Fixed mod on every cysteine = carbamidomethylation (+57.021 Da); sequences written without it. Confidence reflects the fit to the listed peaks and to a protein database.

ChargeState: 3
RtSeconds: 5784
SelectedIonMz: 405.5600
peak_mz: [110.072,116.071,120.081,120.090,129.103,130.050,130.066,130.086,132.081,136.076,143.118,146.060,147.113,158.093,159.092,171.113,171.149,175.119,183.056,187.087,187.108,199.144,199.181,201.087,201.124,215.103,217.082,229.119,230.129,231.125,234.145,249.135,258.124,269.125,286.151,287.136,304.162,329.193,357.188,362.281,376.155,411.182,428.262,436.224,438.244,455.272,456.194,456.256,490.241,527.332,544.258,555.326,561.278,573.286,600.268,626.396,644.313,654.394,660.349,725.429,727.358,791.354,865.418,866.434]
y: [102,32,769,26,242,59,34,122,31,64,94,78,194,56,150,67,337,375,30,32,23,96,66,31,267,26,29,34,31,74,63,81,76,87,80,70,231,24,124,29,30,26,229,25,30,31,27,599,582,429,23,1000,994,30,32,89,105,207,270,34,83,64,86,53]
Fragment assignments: b5 = 555.326; y4 = 561.278; b4 = 456.256; y3 = 490.241; a5 = 527.332; y1 = 175.119; int VV-CO = 171.149; y5 = 660.349; y2 = 304.162; a4 = 428.262; b6 = 654.394; imm. W = 159.092; b3 = 357.188; int VV = 199.144; int AV-CO = 143.118; a6 = 626.396; b2-NH3 = 269.125; b2 = 286.151; int AW = 258.124; y2-NH3 = 287.136; int AV = 171.113; y1-NH3 = 158.093; b7 = 725.429; int AW-CO = 230.129; b4-H2O = 438.244; a3 = 329.193
Proposed sequence: ERAVVVAWER
Confidence: secure
Runners-up: none close
Modified residues: none
Molecular formula: C54H87N17O15
Mass error: +1.2 ppm
Share of listed intensity explained: 67%
Bond coverage: 8 of 9
Species: Homo sapiens
Observed mass: 1213.658 Da
Order taken from the database: E1-R2

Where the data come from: The sample analysed here came from Homo sapiens. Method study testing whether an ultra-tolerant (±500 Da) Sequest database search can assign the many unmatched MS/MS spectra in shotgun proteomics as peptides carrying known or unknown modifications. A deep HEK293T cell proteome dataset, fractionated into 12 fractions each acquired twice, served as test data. Sample details: strain: HEK293T; material: cells; method: Q Exactive, data-dependent MS/MS. Proteins were cut into peptides with trypsin. Fragmentation was done with HCD.